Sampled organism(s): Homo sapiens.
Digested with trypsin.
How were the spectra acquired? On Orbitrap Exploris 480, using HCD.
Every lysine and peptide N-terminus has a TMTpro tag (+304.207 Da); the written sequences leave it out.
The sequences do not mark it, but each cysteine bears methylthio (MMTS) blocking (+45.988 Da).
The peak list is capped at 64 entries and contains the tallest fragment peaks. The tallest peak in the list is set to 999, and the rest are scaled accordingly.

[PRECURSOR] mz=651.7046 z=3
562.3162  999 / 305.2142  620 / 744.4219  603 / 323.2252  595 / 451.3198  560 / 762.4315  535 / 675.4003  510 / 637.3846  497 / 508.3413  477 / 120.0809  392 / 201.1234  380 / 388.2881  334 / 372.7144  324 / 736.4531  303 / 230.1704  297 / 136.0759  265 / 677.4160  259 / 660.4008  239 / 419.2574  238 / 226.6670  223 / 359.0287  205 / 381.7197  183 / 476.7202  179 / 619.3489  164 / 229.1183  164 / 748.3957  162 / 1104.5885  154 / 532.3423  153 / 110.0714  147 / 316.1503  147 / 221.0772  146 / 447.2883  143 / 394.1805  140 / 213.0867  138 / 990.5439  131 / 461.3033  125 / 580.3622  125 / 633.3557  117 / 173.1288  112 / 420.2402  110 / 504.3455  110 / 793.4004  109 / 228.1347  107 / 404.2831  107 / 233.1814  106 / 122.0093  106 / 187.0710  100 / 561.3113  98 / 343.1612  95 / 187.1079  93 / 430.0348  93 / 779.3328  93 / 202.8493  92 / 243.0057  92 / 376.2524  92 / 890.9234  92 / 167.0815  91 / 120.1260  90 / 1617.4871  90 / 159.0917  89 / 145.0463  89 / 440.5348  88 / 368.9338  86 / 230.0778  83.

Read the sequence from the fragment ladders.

Charge 3+ and m/z 651.7046 put the neutral mass of the precursor at 1952.092 Da.

We read the y series from the C-terminus, starting from water plus a proton (19.018):
y1 451.3198: +432.3020 = K(+304.21)
y2 508.3413: +57.0215 = G
y3 637.3846: +129.0433 = E
y4 736.4531: +99.0685 = V
From the last y ion up to MH+: 1216.65 = a gap that this step does not resolve

The b-ion series, read from the N-terminus, with a start of 1.007 (one proton):
b1 376.2524: +375.2451 = A with the terminal +304.21
b2 447.2883: +71.0359 = A
b3 562.3162: +115.0279 = D
b4 675.4003: +113.0841 = L/I
b5 762.4315: +87.0312 = S
b7 990.5439: +228.1124 = maybe D + L/I, or E + V, or M + P; order not shown
b8 1104.5885: +114.0446 = N

Given the precursor mass, the b ion at 1104.5885 and the y ion at 736.4531 break bonds that are 113.06 apart: L/I

The steps fix AADLS[228.1124]NLVEGK, where a mass stands for residues that they leave open. L is written for L/I.

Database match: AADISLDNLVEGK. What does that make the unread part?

228.1124: LD, 228.111 by calculation
The peptide's calculated mass is 1952.108 Da.

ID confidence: 0.99
Assignments:
305.2142	tag ion
316.1503	internal DIS
343.1612	internal LDN
376.2524	b1
447.2883	b2
451.3198	y1
508.3413	y2
562.3162	b3
637.3846	y3
675.4003	b4
736.4531	y4
744.4219	b5-H2O
762.4315	b5
990.5439	b7
1104.5885	b8